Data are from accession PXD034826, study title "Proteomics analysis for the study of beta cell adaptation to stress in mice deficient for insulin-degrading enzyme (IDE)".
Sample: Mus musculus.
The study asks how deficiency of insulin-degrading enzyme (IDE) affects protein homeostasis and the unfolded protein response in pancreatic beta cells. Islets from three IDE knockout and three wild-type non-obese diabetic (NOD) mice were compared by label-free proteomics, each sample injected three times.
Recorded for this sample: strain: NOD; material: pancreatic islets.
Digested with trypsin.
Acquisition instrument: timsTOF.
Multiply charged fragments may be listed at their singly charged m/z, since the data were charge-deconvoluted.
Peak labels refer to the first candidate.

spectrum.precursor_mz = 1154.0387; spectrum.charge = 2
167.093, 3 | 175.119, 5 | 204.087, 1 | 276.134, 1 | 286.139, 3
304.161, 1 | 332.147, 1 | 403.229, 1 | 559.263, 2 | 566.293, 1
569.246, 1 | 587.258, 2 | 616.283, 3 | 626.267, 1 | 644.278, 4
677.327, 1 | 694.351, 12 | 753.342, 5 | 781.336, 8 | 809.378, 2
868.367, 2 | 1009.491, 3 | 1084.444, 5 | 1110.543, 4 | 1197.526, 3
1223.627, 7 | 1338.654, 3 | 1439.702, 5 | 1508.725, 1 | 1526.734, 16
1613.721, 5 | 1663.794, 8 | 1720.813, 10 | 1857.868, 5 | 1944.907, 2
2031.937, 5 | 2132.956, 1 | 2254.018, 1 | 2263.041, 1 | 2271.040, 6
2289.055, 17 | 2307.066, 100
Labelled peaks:
175.119 y1
304.161 y2
403.229 y3
566.293 y4
694.351 y5
809.378 y6
1009.491 y8
1110.543 y9
1223.627 y10
1338.654 y11
1439.702 y12
1526.734 y13
1720.813 y14
1857.868 y15
1944.907 y16
2031.937 y17
276.134 b2
587.258 b5
781.336 b6
868.367 b7
1084.444 b9
1197.526 b10
1613.721 b14
2132.956 b18
677.327 y5-NH3
1508.725 y13-H2O
569.246 b5-H2O
559.263 a5
753.342 a6
2307.066 parent
332.147 internal HH[+57.0215]
Suggested sequence: FQSSHH[+57.0215]STDITSLDQYVER [40%]; or FQSSH[+57.0215]HSTDITSLDQYVER [35%]
Positional isomers that this scan does not fully resolve.